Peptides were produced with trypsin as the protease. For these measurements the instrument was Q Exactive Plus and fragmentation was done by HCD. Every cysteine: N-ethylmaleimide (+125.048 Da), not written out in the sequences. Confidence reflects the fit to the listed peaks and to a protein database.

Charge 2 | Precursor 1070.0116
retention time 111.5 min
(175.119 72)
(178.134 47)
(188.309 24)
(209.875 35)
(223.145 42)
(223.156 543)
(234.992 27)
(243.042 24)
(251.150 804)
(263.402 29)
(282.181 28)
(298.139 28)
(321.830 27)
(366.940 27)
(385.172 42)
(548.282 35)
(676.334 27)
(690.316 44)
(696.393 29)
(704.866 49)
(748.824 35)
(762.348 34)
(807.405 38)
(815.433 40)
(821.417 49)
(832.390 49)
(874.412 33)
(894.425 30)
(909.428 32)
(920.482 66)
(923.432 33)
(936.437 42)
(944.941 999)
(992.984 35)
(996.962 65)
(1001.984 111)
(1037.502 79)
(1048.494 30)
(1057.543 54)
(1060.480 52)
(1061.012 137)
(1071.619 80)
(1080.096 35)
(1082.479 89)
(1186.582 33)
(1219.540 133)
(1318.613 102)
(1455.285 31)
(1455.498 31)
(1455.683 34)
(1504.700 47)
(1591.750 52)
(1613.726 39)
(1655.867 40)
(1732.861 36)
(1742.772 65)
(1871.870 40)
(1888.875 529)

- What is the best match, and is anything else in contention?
  HLPAESSVVHSYAACSVEK [firm, 99%]

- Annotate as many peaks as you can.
  y5 = 690.316, y7 +AA = 832.390, y9 +SY = 1082.479, y10 +H = 1219.540, y11 +V = 1318.613, y13 +SV = 1504.700, y14 +S = 1591.750, y17 +PAE = 1888.875, y17^2 = 944.941, b2 +HL = 251.150, b5 +PAE = 548.282, b8 +SSV = 821.417, b9 +V = 920.482, b10 +H = 1057.543, b18^2 = 996.962, y17-17 = 1871.870, y17-17^2 = 936.437, b17-18^2 = 923.432, a2 = 223.156, prec-18^2 = 1061.012, internal-LPA = 282.181, internal-PAE = 298.139, internal-PAES = 385.172

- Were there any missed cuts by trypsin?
  Zero missed sites.